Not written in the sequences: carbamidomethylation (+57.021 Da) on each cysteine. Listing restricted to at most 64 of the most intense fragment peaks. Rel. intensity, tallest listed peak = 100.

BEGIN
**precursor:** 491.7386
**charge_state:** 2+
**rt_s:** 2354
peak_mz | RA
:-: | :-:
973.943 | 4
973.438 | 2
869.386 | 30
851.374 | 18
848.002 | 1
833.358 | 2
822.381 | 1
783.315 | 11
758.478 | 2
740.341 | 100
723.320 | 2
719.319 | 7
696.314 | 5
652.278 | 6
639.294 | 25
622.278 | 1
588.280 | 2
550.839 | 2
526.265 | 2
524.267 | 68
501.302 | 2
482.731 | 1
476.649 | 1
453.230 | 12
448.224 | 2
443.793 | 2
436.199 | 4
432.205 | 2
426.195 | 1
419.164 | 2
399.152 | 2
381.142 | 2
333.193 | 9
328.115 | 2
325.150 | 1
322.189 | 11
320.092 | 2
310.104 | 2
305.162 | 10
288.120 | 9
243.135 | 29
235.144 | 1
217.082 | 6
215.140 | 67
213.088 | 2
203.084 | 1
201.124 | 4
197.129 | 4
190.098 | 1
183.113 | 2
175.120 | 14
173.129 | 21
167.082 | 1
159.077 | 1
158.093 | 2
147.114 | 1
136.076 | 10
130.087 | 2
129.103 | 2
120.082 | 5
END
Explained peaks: Imm-F (120.082), y(1)-NH3 (158.093), y(1) (175.120), AM internal (203.084), a(2) (215.140), TD internal (217.082), b(2) (243.135), TDA internal (288.120), y(2)-NH3 (305.162), y(2) (322.189), TDAM internal (419.164), y(7)-H2O^2+ (426.195), y(3)-NH3 (436.199), y(3) (453.230), prec-H2O^2+ (482.731), y(4) (524.267), y(5) (639.294), y(6)-NH3 (723.320), y(6) (740.341), y(7)-H2O (851.374), y(7) (869.386)
Proposed peptides:
1. LETDAMFR 0.99
PTMs: none
Calculated monoisotopic mass: 981.4590 Da
Share of listed intensity explained: 76%
Observed mass: 981.463 Da
Residues whose order the peaks leave open: none

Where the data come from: Species sampled: Homo sapiens. For digestion, trypsin was used. Fragmentation was carried out by HCD.